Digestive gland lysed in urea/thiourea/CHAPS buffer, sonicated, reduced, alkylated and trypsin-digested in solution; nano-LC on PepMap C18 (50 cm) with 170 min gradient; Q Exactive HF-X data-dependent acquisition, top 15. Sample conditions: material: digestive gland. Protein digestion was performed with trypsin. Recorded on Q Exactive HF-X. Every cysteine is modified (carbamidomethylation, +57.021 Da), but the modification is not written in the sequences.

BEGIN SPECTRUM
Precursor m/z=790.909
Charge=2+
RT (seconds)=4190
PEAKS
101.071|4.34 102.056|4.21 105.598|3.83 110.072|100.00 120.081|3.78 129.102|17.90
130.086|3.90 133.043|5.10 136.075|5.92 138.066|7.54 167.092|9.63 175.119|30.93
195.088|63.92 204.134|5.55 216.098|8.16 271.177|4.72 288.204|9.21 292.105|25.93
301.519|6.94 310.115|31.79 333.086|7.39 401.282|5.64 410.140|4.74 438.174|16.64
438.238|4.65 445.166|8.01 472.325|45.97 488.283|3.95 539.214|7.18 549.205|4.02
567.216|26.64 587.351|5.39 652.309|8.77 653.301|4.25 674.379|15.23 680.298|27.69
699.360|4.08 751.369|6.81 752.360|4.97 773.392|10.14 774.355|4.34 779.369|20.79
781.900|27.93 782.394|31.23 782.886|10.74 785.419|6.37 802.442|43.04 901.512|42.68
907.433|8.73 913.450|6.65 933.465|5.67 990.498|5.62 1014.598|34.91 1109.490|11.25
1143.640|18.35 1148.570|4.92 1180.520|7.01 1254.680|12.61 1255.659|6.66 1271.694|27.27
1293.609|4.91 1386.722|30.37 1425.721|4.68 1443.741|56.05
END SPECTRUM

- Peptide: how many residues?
  Its length is 14 residues.

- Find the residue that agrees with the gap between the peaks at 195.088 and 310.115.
  The difference is 115.027, which corresponds to aspartate (D), residue mass 115.027.

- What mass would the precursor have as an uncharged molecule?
  1579.803 Da, found by subtracting 1.00728 from the m/z and multiplying the difference by 2.

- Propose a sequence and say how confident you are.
  1. HGDQELVQSN(+0.98)AILR (99%)

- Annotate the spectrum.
    110.07 immonium H
  195.09 b2
  1443.74 y13
  472.33 y4
  802.44 y7
  901.51 y8
  1014.60 y9
  310.12 b3
  782.39 parent-NH3^2
  175.12 y1
  1386.72 y12
  781.90 parent-H2O^2
  680.30 b6
  1271.69 y11
  567.22 b5
  292.11 b3-H2O
  779.37 b7
  1143.64 y10
  438.17 b4
  674.38 y6
  1254.68 y11-NH3
  1109.49 b10
  167.09 a2
  288.20 y2
  652.31 a6
  907.43 b8
  216.10 int QS
  1180.52 b11
  751.37 a7
  785.42 y7-NH3
  401.28 y3
  587.35 y5
  1293.61 b12
  271.18 y2-NH3
  1425.72 y13-H2O
  101.07 immonium Q
  102.06 immonium E
  549.21 b5-H2O

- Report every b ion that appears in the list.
  b2, b3, b4, b5, b6, b7, b8, b10, b11 and b12.

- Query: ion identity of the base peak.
  Ion immonium H is the peak at m/z 110.072: the immonium ion of histidine.

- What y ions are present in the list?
  y1, y2, y3, y4, y5, y6, y7, y8, y9, y10, y11, y12 and y13.